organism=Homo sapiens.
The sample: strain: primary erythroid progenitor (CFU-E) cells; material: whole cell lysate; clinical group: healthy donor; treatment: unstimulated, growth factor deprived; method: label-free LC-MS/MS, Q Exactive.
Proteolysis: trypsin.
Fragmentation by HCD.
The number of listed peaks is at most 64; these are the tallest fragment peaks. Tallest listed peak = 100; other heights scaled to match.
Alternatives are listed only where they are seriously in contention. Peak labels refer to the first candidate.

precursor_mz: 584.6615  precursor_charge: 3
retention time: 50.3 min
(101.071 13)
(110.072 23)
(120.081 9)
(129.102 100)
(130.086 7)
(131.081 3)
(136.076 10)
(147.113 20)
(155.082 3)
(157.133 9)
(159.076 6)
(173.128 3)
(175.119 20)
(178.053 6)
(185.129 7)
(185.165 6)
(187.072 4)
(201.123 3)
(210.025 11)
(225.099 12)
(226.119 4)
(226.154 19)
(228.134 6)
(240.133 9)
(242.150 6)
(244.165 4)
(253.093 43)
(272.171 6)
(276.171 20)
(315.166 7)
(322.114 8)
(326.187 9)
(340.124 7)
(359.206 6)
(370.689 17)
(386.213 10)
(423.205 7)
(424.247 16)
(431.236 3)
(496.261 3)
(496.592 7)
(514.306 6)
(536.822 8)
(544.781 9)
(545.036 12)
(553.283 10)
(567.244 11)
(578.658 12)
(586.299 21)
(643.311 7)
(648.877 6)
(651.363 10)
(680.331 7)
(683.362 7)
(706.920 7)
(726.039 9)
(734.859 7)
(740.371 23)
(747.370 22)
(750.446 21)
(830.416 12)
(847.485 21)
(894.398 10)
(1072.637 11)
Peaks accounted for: 253.093 -> b2 | 110.072 -> Imm-H | 750.446 -> y6 | 847.485 -> y7 | 175.119 -> y1 | 424.247 -> y7^2 | 101.071 -> Imm-Q | 225.099 -> a2 | 578.658 -> precursor-H2O^3 | 567.244 -> b5 | 1072.637 -> y9 | 386.213 -> y3 | 651.363 -> y5 | 326.187 -> y5^2 | 322.114 -> b3-H2O | 536.822 -> y9^2 | 680.331 -> b6 | 315.166 -> int(SVQ) | 706.920 -> y12^2 | 340.124 -> b3 | 648.877 -> y11-NH3^2 | 514.306 -> y4
Top candidate: DHSVQLPKPVHKPNR - firm, 99%
Mods: none
Molecular formula: C77H126N26O21
Theoretical neutral mass: 1750.9591 Da
Mass error: +2.0 ppm
Protein: Bromodomain adjacent to zinc finger domain protein 1A (BAZ1A, Q9NRL2)
Position in protein: 877-891
Organism: Homo sapiens
Observed mass: 1750.963 Da
Order taken from the database: D1-H2, V4-Q5, P7-K8, P13-N14